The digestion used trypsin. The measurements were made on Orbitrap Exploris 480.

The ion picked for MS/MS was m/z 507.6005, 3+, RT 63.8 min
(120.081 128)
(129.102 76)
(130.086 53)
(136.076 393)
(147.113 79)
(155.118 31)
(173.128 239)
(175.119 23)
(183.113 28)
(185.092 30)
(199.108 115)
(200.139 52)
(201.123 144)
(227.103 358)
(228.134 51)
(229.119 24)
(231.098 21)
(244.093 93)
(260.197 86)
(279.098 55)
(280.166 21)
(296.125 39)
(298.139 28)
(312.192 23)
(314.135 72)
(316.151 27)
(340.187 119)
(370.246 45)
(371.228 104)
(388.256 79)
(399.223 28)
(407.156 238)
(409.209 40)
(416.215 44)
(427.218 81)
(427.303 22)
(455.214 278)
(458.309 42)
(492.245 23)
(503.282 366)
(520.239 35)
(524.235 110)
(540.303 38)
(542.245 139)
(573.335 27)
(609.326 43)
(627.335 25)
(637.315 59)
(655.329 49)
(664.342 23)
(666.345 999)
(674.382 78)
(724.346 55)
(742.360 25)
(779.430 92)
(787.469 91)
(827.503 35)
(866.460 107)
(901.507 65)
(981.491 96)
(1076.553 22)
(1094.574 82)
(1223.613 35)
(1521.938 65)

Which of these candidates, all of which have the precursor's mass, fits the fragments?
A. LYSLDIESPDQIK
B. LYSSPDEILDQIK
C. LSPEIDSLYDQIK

Option C. Matched b and y ions by option: 4 for A, 4 for B and 15 for C.

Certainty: 99%
Peak labels: {"y(1)": 147.113, "y(2)": 260.197, "y(3)": 388.256, "y(4)": 503.282, "y(5)": 666.345, "y(6)": 779.430, "y(7)": 866.460, "y(8)": 981.491, "y(9)": 1094.574, "y(10)": 1223.613, "b(2)": 201.123, "b(4)": 427.218, "b(5)": 540.303, "b(6)": 655.329, "b(7)": 742.360, "y(1)-18": 129.102, "y(1)-17": 130.086, "y(3)-18": 370.246, "y(3)-17": 371.228, "y(9)-18": 1076.553, "b(2)-18": 183.113, "b(3)-18": 280.166, "b(4)-18": 409.209, "b(6)-18": 637.315, "b(7)-18": 724.346, "a(2)": 173.128, "a(4)": 399.223, "a(6)": 627.335, "internal SP": 185.092, "internal PE-28": 199.108, "internal PE": 227.103, "internal ID": 229.119, "internal DQ": 244.093, "internal YD": 279.098, "internal SPE-18": 296.125, "internal IDS-18": 298.139, "internal SPE": 314.135, "internal IDS": 316.151, "internal PEI": 340.187, "internal YDQ": 407.156, "internal PEID": 455.214, "internal LYDQ": 520.239, "internal PEIDS": 542.245, "imm. Y": 136.076}